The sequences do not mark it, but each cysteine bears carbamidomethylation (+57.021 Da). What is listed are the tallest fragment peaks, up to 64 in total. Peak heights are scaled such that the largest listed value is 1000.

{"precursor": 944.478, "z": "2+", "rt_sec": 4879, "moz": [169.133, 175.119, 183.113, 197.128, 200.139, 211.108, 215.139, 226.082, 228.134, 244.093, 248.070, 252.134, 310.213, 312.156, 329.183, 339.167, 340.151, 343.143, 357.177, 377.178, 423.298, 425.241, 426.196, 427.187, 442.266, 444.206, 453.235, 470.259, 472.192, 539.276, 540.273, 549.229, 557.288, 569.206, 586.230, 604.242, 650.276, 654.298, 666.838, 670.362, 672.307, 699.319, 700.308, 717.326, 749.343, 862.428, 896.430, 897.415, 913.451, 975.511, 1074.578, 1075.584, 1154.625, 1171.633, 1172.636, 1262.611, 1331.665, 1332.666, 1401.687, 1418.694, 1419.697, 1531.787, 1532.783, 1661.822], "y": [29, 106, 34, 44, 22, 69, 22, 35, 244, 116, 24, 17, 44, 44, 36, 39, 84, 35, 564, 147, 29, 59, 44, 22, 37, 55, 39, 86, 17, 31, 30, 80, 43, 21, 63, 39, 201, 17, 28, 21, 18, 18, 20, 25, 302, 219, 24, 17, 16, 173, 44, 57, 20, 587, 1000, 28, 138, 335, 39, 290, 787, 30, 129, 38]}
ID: LNEISCPVLIVTGDSDR (confidence 0.99)
Modifications: only the fixed ones; Chemical formula: C79H134N22O29S; Theoretical neutral mass: 1886.9408 Da; Bond coverage: 13 of 16; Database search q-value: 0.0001; From protein: AB hydrolase-1 domain-containing protein (KIW84_052192, A0A9D4WPN5); Location: 385-401; Protein's organism: Pisum sativum; Observed mass: 1886.941 Da; Stretches of unproven order: L1-N2, G13-D14, S15-D16
Annotation:
| m/z | ion |
|---|---|
| 175.119 | y1 |
| 377.178 | y3 |
| 549.229 | y5 |
| 650.276 | y6 |
| 749.343 | y7 |
| 862.428 | y8 |
| 975.511 | y9 |
| 1074.578 | y10 |
| 1171.633 | y11 |
| 1331.665 | y12 |
| 1418.694 | y13 |
| 1531.787 | y14 |
| 228.134 | b2 |
| 357.177 | b3 |
| 470.259 | b4 |
| 557.288 | b5 |
| 717.326 | b6 |
| 913.451 | b8 |
| 211.108 | b2-NH3 |
| 339.167 | b3-H2O |
| 340.151 | b3-NH3 |
| 453.235 | b4-NH3 |
| 540.273 | b5-NH3 |
| 699.319 | b6-H2O |
| 200.139 | a2 |
| 329.183 | a3 |
| 442.266 | a4 |
| 169.133 | int. PV-CO |
| 197.128 | int. PV |
| 226.082 | int. NE-H2O |
| 244.093 | int. NE |
| 248.070 | int. SC |
| 310.213 | int. PVL |
| 423.298 | int. PVLI |
| 444.206 | int. NEIS |
| 1075.584 | y10 M+1 |

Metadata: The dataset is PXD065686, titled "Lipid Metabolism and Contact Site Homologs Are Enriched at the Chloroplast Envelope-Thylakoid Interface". Organism(s): Lathyrus oleraceus. Recorded for this sample: material: chloroplast membrane fraction; extract: sucrose gradient membrane fraction, in-gel tryptic digest. The protease used was trypsin. The instrument was Orbitrap Eclipse.